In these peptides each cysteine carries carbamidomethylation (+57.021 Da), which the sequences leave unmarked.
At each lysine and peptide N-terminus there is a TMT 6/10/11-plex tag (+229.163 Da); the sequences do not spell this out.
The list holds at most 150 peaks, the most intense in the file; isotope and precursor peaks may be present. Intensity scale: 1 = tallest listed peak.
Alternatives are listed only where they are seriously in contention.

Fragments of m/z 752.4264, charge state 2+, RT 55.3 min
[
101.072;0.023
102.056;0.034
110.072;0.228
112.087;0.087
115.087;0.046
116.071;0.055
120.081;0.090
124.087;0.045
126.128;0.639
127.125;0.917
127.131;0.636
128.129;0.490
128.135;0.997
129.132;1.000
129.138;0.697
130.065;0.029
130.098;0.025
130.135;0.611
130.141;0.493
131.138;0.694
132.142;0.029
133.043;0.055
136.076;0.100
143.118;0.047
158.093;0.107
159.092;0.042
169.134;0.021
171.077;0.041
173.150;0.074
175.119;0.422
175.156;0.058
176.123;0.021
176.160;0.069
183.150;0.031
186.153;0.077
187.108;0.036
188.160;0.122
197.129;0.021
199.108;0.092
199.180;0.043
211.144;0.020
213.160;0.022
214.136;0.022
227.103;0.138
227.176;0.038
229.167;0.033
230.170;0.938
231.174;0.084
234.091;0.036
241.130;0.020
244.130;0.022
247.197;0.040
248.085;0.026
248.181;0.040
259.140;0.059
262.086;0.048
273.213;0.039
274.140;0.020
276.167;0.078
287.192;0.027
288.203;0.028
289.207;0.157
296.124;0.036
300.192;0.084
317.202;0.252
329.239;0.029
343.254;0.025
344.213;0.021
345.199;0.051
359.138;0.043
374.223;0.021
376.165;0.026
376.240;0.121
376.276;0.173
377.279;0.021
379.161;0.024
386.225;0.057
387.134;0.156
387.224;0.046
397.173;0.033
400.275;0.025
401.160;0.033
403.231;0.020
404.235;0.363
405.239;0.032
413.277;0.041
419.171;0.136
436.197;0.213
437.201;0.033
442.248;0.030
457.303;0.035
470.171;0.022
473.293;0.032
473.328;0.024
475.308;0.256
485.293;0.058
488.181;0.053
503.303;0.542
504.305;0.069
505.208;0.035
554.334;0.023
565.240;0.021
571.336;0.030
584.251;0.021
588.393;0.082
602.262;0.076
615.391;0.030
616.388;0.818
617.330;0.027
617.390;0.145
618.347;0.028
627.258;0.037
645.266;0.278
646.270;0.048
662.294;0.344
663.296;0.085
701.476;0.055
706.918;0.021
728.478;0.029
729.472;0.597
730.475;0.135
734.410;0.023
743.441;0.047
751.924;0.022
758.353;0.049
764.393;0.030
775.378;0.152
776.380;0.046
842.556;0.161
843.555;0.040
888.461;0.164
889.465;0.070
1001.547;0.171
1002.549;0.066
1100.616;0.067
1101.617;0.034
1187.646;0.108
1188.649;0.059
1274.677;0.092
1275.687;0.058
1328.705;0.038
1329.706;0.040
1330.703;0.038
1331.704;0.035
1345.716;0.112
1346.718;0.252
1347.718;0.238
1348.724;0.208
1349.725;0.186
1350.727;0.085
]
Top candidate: SSEQNLQVTLR
Chance of being right: 0.85
Chemical formula: C60[13C]4H111N18[15N]O22 | Share of listed intensity explained: 62% | Backbone bonds with an ion: 6 of 10 | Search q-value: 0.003 | From protein: Pleckstrin homology domain-containing family M member 3 (Plekhm3, Q8BM47) | Residues: 460-470 | Protein's organism: Mus musculus | Order not shown by the fragments: E3-N5, Q7-T9
Peak labels: y1 (175.119); y2 (288.203); y5 (616.388); y6 (729.472); y9 (1100.616); y10 (1187.646); b1 (317.202); b2 (404.235); b5 (775.378); b6 (888.461); b10 (1329.706); y1-NH3 (158.093); b2-H2O (386.225); b5-NH3 (758.353); a1 (289.207); a2 (376.240); immonium Q (101.072); immonium E (102.056); immonium R-NH3 (112.087); intact tag (230.170); tag reporter (126.128); tag reporter (127.125); tag reporter (127.131); tag reporter (128.129); tag reporter (128.135); tag reporter (129.132); tag reporter (129.138); tag reporter (130.135); tag reporter (130.141); tag reporter (131.138); tag reporter iso1 (132.142); y1 iso1 (176.123); intact tag iso1 (231.174); b2 iso1 (405.239); y5 iso1 (617.390); y6 iso1 (730.475); b5 iso1 (776.380); b6 iso1 (889.465); y9 iso1 (1101.617); y10 iso1 (1188.649); b10 iso1 (1330.703); b10 iso2 (1331.704)

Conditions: Sample source (organism): Mus musculus. Sample details: material: skeletal muscle. For digestion, trypsin was used. The mass spectrometer used for acquisition was Q Exactive HF.